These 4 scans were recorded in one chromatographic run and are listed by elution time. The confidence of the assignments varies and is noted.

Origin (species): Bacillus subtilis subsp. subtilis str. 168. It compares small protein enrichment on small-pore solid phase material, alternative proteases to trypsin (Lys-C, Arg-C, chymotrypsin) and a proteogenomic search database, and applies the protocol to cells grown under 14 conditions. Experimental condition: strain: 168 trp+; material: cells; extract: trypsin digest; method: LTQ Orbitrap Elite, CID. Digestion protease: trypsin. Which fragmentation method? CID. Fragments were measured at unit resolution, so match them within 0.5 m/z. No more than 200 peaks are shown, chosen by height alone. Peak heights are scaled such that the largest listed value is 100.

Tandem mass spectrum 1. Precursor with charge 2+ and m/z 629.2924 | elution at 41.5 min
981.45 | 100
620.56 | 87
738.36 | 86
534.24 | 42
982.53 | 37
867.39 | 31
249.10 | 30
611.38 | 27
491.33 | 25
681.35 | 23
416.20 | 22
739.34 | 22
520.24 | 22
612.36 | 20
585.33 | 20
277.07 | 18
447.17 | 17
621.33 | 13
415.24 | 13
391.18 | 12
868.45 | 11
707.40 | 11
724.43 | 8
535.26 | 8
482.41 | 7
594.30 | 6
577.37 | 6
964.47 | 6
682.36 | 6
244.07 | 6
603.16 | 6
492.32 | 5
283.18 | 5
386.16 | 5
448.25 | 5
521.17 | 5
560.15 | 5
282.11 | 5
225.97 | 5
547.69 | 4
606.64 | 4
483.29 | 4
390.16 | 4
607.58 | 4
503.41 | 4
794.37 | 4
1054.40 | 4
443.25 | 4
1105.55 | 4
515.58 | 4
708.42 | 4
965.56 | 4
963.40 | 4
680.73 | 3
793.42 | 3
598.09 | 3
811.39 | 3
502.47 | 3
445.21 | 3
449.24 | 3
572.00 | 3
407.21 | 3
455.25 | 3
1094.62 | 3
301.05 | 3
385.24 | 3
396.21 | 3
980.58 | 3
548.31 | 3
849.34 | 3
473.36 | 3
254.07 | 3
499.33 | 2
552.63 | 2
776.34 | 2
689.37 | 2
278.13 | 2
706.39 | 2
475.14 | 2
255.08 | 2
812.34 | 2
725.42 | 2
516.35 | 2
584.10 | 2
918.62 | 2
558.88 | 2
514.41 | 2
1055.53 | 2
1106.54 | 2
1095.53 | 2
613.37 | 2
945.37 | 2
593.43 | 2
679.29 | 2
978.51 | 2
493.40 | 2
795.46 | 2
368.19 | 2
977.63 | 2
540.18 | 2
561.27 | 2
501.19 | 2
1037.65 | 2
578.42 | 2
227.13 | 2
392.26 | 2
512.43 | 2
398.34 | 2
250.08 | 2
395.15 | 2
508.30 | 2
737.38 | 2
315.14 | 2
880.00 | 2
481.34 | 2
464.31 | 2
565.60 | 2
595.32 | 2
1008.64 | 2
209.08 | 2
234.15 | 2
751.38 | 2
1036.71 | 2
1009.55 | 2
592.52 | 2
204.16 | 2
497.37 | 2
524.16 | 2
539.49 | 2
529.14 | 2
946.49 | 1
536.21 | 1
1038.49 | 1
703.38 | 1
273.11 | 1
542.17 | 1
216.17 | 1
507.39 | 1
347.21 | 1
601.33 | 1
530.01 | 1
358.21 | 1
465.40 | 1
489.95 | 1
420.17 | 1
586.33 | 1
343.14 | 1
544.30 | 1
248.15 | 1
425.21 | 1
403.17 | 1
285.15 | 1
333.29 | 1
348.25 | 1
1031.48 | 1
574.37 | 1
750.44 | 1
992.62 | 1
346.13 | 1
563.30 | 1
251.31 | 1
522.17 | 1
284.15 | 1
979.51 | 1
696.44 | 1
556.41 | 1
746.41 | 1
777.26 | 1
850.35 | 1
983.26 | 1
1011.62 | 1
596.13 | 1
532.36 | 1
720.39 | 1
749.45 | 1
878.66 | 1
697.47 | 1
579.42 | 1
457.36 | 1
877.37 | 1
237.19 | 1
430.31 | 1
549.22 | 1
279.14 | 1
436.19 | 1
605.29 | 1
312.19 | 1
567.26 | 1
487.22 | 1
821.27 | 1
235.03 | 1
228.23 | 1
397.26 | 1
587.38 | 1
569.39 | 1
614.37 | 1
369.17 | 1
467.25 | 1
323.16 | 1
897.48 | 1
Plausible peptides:
* YLNEGFSGGE(cam)K (prob. 55%)
* YLNEGFSGGEK(cam) (prob. 15%)
Identified fragments (top candidate): y3 at 390.16, y4 at 447.17, y5 at 534.24, y6 at 681.35, y7 at 738.36, y8 at 867.39, y9 at 981.45, y9++ at 491.33, y10 at 1094.62, b2 at 277.07, b3 at 391.18, b4 at 520.24, b5 at 577.37, b6 at 724.43, b7 at 811.39, y8-H2O at 849.34, y9-H2O at 963.40, b6-H2O at 706.39, b6-NH3 at 707.40, b7-H2O at 793.42, b7-NH3 at 794.37, a2 at 249.10, prec-H2O++ at 620.56, b3 isotope at 392.26, y4 isotope at 448.25, b4 isotope at 521.17, y5 isotope at 535.26, b5 isotope at 578.42, y6 isotope at 682.36, b6-NH3 isotope at 708.42, b6 isotope at 725.42, y7 isotope at 739.34, b7-NH3 isotope at 795.46, y9 isotope at 982.53, y10 isotope at 1095.53

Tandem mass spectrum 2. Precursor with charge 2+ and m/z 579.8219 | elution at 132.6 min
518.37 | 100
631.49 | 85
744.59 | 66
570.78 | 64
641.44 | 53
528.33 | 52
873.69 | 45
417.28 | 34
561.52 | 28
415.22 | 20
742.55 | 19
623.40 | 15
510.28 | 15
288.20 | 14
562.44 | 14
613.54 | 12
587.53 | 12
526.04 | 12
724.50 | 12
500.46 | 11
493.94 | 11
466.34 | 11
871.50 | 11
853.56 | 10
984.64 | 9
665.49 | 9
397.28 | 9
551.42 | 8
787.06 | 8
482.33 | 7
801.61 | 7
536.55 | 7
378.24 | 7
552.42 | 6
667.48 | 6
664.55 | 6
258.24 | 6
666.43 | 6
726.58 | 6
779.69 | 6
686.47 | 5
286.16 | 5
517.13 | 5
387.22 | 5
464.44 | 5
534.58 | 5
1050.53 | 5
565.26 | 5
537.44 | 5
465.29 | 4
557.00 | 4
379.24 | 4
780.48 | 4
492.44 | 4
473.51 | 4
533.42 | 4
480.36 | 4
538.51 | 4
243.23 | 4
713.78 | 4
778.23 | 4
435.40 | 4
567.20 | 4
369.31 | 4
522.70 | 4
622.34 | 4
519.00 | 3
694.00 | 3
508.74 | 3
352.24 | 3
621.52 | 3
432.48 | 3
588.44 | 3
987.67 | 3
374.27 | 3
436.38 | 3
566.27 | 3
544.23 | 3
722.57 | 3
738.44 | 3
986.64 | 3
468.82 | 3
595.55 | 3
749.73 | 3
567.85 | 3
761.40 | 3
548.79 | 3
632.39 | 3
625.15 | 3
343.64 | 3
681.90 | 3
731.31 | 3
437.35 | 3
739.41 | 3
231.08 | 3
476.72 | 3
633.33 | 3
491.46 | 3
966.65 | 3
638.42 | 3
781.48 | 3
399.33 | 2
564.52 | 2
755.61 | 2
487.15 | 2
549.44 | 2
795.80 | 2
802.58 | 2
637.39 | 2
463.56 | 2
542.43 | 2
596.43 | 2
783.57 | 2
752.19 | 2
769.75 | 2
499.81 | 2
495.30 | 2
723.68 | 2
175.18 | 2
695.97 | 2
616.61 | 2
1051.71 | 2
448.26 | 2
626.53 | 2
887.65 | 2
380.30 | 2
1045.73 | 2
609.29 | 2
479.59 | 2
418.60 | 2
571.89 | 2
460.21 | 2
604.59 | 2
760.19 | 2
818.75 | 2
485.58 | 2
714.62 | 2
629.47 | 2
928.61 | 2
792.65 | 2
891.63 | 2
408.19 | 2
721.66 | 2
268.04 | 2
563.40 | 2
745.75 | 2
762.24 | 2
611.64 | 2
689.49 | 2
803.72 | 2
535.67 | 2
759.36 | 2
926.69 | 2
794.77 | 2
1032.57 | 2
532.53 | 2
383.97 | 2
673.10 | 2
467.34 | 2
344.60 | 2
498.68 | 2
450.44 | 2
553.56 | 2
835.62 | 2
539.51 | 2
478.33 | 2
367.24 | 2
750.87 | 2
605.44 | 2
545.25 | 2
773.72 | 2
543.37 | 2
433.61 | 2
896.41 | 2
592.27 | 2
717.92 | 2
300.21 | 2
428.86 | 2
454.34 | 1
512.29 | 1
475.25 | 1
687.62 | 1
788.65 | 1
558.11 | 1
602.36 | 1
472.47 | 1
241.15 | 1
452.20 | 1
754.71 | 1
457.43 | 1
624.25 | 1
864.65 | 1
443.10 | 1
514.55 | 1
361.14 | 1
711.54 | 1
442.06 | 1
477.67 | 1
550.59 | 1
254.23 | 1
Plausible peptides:
* N(deam)GLELLTELR (prob. 99%)
Precursor mass error: +0.0 ppm
Protein's organism: Bacillus subtilis
Identified fragments: y1 at 175.18, y2 at 288.20, y3 at 417.28, y4 at 518.37, y5 at 631.49, y6 at 744.59, y7 at 873.69, y8 at 986.64, y8++ at 493.94, b3 at 286.16, b4 at 415.22, b5 at 528.33, b6 at 641.44, b7 at 742.55, b8 at 871.50, b9 at 984.64, y3-H2O at 399.33, b4-H2O at 397.28, b5-H2O at 510.28, b6-H2O at 623.40, b7-H2O at 724.50, b8-H2O at 853.56, a3 at 258.24, a4 at 387.22, prec-H2O++ at 570.78, b6-H2O isotope at 624.25, y5 isotope at 632.39, y6 isotope at 745.75

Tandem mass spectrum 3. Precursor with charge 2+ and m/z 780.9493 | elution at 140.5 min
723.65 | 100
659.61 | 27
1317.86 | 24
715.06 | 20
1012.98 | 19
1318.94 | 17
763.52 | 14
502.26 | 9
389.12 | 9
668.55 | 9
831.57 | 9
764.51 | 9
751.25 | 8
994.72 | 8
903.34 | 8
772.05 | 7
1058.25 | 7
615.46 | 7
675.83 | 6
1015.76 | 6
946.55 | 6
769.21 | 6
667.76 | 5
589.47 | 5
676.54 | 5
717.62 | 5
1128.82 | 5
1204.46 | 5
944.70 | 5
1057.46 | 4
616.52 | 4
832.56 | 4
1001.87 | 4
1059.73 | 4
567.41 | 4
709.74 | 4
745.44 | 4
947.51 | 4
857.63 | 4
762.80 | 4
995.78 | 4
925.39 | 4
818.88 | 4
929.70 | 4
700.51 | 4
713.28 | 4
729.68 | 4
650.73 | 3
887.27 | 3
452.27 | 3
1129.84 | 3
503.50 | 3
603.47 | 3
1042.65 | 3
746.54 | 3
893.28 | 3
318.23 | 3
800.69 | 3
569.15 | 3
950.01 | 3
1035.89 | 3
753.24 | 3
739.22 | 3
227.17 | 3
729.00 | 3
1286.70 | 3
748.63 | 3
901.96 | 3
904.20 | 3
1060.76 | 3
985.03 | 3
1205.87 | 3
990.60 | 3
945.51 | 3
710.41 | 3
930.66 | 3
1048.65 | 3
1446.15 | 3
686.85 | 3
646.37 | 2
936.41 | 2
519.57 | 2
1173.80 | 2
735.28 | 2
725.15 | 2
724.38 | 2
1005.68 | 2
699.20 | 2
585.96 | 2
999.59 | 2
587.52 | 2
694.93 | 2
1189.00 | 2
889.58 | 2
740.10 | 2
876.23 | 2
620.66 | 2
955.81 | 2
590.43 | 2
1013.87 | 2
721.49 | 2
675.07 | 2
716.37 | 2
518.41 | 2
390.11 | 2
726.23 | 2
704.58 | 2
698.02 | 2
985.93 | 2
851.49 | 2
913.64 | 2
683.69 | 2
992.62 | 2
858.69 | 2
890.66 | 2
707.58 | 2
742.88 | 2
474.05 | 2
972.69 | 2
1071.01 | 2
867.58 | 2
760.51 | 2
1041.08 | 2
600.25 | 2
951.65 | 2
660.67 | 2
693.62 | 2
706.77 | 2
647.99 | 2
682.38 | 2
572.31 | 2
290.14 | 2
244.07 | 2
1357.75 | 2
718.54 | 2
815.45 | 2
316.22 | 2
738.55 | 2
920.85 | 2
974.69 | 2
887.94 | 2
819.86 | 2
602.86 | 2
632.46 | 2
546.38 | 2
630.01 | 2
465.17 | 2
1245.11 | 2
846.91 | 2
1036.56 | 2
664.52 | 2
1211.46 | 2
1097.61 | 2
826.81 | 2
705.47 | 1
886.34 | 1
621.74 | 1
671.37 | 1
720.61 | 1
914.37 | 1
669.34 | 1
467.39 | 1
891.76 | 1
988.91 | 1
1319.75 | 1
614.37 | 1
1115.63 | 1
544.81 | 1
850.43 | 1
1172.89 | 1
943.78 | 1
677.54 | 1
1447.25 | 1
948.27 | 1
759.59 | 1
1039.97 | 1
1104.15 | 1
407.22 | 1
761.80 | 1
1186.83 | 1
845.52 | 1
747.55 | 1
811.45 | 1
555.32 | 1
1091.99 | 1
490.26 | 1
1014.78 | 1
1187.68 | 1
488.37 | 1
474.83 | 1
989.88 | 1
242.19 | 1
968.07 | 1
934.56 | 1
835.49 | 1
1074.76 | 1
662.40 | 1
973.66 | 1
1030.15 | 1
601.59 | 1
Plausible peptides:
* (cam)-IFAILNQHPIIQP (prob. 70%)
Identified fragments: y5 at 567.41, y6 at 704.58, y8 at 946.55, y9 at 1059.73, b2 at 318.23, b3 at 389.12, b4 at 502.26, b5 at 615.46, b7 at 857.63, b8 at 994.72, b11 at 1317.86, b11++ at 659.61, b12++ at 723.65, y2-NH3 at 227.17, y9-NH3 at 1042.65, b3 isotope at 390.11, b7 isotope at 858.69, y8 isotope at 947.51, b8 isotope at 995.78, y9 isotope at 1060.76, b11 isotope at 1318.94

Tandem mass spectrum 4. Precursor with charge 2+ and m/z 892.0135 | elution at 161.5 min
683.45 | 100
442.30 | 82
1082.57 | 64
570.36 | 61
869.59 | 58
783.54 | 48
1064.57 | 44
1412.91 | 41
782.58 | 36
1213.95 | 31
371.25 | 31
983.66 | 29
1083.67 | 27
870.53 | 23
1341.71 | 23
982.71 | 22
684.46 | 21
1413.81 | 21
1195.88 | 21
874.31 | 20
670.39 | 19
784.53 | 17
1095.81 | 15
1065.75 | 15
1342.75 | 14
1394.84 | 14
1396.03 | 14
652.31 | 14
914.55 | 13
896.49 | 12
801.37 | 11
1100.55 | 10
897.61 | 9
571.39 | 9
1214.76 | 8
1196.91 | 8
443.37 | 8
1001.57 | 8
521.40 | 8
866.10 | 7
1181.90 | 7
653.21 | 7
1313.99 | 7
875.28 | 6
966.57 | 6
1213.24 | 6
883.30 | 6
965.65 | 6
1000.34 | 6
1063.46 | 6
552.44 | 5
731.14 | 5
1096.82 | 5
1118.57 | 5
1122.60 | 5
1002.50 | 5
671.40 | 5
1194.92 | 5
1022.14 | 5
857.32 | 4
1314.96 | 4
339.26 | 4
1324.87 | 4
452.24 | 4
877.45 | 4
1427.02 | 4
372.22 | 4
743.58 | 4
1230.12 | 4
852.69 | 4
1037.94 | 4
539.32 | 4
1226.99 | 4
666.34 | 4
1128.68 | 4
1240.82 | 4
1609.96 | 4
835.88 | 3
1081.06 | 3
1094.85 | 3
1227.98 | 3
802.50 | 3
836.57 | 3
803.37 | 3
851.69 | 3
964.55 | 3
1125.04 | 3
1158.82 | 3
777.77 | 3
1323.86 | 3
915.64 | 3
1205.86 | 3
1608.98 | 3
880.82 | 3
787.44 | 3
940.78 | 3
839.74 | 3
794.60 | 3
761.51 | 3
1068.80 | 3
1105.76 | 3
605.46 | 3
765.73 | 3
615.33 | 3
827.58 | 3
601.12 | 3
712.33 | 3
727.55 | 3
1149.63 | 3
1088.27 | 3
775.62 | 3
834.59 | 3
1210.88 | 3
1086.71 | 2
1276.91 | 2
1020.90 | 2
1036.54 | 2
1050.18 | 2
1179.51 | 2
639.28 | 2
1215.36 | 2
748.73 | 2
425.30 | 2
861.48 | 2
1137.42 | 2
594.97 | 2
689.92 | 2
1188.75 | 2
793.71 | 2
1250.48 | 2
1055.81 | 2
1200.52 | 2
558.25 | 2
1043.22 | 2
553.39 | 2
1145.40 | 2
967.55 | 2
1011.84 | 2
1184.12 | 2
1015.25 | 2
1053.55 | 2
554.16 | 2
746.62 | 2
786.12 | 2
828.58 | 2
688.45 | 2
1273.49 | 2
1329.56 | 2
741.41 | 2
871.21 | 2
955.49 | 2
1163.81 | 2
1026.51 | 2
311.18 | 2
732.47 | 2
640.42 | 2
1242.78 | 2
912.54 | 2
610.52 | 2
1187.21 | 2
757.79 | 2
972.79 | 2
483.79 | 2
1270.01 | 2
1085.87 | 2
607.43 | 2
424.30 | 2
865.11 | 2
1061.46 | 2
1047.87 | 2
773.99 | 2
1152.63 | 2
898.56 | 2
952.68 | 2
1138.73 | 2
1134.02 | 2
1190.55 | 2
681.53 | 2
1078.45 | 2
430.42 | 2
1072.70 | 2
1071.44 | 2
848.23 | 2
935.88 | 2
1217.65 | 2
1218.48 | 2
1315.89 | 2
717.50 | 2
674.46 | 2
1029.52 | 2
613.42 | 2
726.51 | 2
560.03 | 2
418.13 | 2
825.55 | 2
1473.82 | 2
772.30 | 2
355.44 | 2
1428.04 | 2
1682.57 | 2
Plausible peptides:
* (cam)-EGLLSMLLSVLQAPVR (prob. 30%)
* E(cam)GLLSMLLSVLQAPVR (prob. 25%)
Identified fragments (top candidate): y3 at 371.25, y4 at 442.30, y5 at 570.36, y6 at 683.45, y7 at 782.58, y8 at 869.59, y9 at 982.71, y10 at 1095.81, b6 at 688.45, b7 at 801.37, b8 at 914.55, b9 at 1001.57, b10 at 1100.55, b11 at 1213.95, b12 at 1341.71, b13 at 1412.91, b15 at 1608.98, y4-NH3 at 425.30, y5-H2O at 552.44, y9-NH3 at 965.65, b3-H2O at 339.26, b4-H2O at 452.24, b5-H2O at 539.32, b6-H2O at 670.39, b7-H2O at 783.54, b8-H2O at 896.49, b9-H2O at 983.66, b10-H2O at 1082.57, b11-H2O at 1195.88, b12-H2O at 1323.86, b12-NH3 at 1324.87, b13-H2O at 1394.84, y3 isotope at 372.22, y4 isotope at 443.37, y5 isotope at 571.39, b6-H2O isotope at 671.40, y6 isotope at 684.46, b7-H2O isotope at 784.53, b7 isotope at 802.50, y8 isotope at 870.53, b8 isotope at 915.64, b9 isotope at 1002.50, b10-H2O isotope at 1083.67, y10 isotope at 1096.82, b11-H2O isotope at 1196.91, b11 isotope at 1214.76, b12 isotope at 1342.75, b13-H2O isotope at 1396.03, b13 isotope at 1413.81, b15 isotope at 1609.96